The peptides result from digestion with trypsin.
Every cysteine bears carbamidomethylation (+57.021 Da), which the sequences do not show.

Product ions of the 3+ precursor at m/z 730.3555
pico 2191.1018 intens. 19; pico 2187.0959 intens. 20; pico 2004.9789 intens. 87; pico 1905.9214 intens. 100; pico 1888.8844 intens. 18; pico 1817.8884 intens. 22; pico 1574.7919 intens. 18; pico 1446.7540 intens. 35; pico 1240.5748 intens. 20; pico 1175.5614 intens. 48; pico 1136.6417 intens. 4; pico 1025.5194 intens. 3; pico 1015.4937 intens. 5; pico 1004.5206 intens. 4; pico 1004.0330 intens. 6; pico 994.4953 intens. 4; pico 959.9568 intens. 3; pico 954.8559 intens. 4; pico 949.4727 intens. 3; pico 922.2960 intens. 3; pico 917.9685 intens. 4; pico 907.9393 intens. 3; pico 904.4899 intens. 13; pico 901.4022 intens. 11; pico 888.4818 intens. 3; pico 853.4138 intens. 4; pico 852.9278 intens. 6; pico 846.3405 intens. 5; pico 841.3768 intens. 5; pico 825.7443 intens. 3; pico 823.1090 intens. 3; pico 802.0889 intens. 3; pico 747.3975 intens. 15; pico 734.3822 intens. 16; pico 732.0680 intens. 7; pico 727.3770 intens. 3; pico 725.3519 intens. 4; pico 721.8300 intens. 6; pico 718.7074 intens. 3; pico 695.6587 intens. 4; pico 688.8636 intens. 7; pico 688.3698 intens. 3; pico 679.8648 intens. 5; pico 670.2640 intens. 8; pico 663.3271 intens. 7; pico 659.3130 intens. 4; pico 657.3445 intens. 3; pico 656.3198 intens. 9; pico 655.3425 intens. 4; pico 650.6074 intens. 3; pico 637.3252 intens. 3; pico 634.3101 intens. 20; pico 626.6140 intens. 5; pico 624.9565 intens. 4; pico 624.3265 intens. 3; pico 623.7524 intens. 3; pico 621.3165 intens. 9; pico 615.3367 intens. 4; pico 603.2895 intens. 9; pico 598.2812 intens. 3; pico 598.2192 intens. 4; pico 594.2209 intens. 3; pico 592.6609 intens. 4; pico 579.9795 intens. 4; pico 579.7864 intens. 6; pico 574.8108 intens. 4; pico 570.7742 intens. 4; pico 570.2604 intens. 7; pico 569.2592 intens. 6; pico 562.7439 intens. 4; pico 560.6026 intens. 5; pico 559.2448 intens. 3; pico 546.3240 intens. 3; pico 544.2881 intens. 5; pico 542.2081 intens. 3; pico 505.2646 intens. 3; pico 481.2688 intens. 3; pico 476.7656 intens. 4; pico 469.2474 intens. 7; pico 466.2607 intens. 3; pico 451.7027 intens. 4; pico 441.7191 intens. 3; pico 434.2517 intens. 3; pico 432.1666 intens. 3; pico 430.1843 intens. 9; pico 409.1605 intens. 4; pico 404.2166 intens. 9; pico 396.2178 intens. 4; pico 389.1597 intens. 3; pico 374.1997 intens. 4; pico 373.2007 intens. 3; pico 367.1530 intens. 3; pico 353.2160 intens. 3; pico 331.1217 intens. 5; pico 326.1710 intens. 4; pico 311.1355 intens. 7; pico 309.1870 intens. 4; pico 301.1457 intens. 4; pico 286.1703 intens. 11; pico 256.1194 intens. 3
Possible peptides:
  VIENAQMDIPEAMIETQTR: high
Modifications: none; Calculated mass: 2188.0504 Da; Mass error: -2.6 ppm; Intensity explained: 17%
Fragment ions: 374.1997 = y6++; 404.2166 = y3+; 505.2646 = y4+; 634.3101 = y5+; 637.3252 = b6-H2O+; 655.3425 = b6+; 747.3975 = y6+; 901.4022 = b8+; 949.4727 = y8+; 1175.5614 = y10+; 1240.5748 = b11+